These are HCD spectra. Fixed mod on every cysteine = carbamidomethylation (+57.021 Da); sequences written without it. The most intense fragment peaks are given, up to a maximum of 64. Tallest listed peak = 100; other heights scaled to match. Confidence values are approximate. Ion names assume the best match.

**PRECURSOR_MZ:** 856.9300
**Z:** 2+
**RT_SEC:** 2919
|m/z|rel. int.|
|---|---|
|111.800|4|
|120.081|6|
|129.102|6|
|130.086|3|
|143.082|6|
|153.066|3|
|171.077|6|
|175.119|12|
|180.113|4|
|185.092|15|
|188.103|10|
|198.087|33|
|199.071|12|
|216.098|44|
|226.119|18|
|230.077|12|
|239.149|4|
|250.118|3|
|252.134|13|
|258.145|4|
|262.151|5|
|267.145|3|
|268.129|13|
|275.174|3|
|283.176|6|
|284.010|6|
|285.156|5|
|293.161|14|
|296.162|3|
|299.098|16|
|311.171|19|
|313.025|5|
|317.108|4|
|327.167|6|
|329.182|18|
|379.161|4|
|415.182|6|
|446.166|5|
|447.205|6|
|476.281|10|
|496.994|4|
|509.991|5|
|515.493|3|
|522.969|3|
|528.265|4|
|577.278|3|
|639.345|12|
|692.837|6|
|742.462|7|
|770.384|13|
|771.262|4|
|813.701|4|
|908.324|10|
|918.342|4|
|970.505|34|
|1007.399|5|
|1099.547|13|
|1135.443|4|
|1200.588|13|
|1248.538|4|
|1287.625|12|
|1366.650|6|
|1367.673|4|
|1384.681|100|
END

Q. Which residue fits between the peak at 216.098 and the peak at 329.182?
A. Gap 113.084: leucine or isoleucine (L/I), residue mass 113.084.

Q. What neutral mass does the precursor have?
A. 1711.845 Da, i.e. (m/z − 1.00728) × 2.

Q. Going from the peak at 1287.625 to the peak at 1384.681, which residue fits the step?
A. The gap amounts to 97.056; the matching residue is proline (P) at residue mass 97.053.

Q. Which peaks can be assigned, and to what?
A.
- y1+, 175.119
- int(PS), 185.092
- a2+, 188.103
- b2-H2O+, 198.087
- b2-NH3+, 199.071
- b2+, 216.098
- y2+, 262.151
- b3-H2O+, 311.171
- b3+, 329.182
- int(PSTE), 415.182
- y4+, 476.281
- int(PSTEI), 528.265
- y5+, 639.345
- y12++, 692.837
- y6+, 770.384
- y8+, 970.505
- y9+, 1099.547
- y10+, 1200.588
- y11+, 1287.625
- y12+, 1384.681

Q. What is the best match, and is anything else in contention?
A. NTLPSTEISMYTLSR [very strong]

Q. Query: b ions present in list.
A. b2 and b3.